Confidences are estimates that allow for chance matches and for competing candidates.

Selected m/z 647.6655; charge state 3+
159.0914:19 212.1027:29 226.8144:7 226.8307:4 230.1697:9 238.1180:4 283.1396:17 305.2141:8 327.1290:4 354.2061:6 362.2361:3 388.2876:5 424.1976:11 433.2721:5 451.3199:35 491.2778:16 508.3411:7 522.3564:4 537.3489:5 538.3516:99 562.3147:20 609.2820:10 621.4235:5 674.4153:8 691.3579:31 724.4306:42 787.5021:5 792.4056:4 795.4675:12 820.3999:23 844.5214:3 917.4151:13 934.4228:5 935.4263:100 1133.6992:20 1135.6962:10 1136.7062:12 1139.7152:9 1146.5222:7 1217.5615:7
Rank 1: (tmtpro)-GEAEEDPNAWSK(tmtpro)
Confidence in the match: very strong
Modifications: a TMTpro tag on the N-terminus and a TMTpro tag on K12
Elemental formula: C72[13C]14H131N17[15N]4O29
Theoretical neutral mass: 1939.9773 Da
Error: -1.3 ppm
Bond coverage: 10 of 11
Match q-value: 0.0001
Protein match: Adventurous gliding motility protein S (aglS, Q6MPL2)
Stretches of unproven order: P7-N8
Peak labels: Imm-W 159.0914; internal-PN 212.1027; internal-PNA 283.1396; tag ion 305.2141; internal-DPN 327.1290; y3-NH3²⁺ 354.2061; b1 362.2361; y1 451.3199; b2 491.2778; y2 538.3516; b3 562.3147; b4 691.3579; y3 724.4306; a5 792.4056; y4 795.4675; b5 820.3999; b6-H2O 917.4151; b6 935.4263; b8 1146.5222; b9 1217.5615

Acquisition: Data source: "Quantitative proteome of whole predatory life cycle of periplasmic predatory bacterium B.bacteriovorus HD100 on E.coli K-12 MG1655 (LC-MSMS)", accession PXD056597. The analysed material came from Bdellovibrio bacteriovorus HD100. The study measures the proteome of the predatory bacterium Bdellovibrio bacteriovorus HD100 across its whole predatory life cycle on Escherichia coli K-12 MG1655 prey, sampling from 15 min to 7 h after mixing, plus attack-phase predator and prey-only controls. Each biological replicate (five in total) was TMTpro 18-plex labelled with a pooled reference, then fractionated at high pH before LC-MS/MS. Sample conditions: strain: HD100 and K-12 MG1655; material: cell pellet; genotype: wild type; medium: Ca/HEPES buffer. Digestion was done with trypsin. MS instrument: Orbitrap Fusion Lumos.